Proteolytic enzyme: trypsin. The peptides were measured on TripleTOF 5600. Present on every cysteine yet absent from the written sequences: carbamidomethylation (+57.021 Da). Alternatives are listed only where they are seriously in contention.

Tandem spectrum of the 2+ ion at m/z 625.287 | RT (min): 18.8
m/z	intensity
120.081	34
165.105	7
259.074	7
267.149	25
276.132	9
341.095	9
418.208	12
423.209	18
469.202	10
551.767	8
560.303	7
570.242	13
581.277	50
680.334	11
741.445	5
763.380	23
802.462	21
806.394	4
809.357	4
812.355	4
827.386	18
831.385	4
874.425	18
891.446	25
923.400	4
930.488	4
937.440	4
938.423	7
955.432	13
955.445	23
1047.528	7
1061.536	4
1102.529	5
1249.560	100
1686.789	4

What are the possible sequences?
1. FFQM(ox)VYNER (near certain)

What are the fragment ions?
imm(F) at 120.081; a2 at 267.149; y3 at 418.208; b3 at 423.209; y8^2 at 551.767; b4 at 570.242; y4 at 581.277; y5 at 680.334; y6-64 at 763.380; y6-18 at 809.357; y6 at 827.386; y7-18 at 937.440; y7-17 at 938.423; y7 at 955.432

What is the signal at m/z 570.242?
m/z: 570.242 | Ion: b4 | Description: the first 4 residues (FFQM), charge 1+

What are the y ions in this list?
y3, y4, y5, y6, y7 and y8.

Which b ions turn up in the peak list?
b3 and b4.

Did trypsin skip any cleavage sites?
No, none.